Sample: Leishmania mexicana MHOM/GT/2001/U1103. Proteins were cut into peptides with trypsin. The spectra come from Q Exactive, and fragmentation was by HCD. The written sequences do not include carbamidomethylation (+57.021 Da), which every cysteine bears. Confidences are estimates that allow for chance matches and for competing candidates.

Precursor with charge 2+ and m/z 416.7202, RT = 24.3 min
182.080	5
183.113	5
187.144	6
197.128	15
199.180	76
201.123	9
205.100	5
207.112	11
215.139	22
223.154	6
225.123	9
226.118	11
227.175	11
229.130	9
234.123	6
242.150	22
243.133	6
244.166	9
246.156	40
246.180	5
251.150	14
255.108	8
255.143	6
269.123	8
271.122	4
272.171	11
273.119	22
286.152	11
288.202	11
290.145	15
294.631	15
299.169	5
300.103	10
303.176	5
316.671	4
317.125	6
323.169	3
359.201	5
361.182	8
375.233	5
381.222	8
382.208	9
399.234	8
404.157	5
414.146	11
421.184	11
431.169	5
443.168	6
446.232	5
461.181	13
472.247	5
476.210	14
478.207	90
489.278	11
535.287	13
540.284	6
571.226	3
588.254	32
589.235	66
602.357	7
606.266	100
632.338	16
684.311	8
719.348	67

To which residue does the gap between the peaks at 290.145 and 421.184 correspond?
The difference is 131.039, which corresponds to methionine (M), residue mass 131.040.

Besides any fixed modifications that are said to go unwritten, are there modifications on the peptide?
None.

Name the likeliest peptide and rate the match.
ILQGMDR (prob. 99%)

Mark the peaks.
a2	199.180
b2	227.175
LQ internal	242.150
y2-NH3	273.119
y2	290.145
y5-H2O++	294.631
LQG internal	299.169
QGM internal	317.125
y3-NH3	404.157
y3	421.184
y4-NH3	461.181
y4	478.207
y5-H2O	588.254
y5-NH3	589.235
y5	606.266
y6	719.348